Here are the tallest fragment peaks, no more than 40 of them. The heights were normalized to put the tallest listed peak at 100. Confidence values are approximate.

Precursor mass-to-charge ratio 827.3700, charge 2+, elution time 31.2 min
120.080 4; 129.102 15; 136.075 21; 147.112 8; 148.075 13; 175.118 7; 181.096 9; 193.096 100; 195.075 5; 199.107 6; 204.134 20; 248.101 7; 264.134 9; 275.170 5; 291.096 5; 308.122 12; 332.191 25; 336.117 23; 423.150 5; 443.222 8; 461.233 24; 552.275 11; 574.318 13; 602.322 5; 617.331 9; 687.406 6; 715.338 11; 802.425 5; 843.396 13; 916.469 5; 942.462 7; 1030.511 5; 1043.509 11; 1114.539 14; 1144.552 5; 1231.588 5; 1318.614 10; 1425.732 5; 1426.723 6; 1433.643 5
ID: [Carbamidomethyl]-YDSSNNNDLIEGAGK
P(correct): 80%
Lower-ranked matches: YD[Carbamidomethyl]SSNNNDLIEGAGK - 5%; something else - 15%
Assigned peaks (best match): 129.102 [y(1)-H2O]; 136.075 [Imm-Y]; 147.112 [y(1)]; 193.096 [a(1)]; 204.134 [y(2)]; 275.170 [y(3)]; 308.122 [a(2)]; 332.191 [y(4)]; 336.117 [b(2)]; 423.150 [b(3)]; 443.222 [y(5)-H2O]; 461.233 [y(5)]; 574.318 [y(6)]; 687.406 [y(7)]; 802.425 [y(8)]; 916.469 [y(9)]; 1030.511 [y(10)]; 1144.552 [y(11)]; 1231.588 [y(12)]; 1318.614 [y(13)]; 1433.643 [y(14)]

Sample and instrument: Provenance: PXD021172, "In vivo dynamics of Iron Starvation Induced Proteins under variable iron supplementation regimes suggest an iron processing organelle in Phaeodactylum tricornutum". Taxonomy: Phaeodactylum tricornutum. Peptides were generated by digestion with trypsin. Measurements were performed with Q Exactive Plus as the instrument.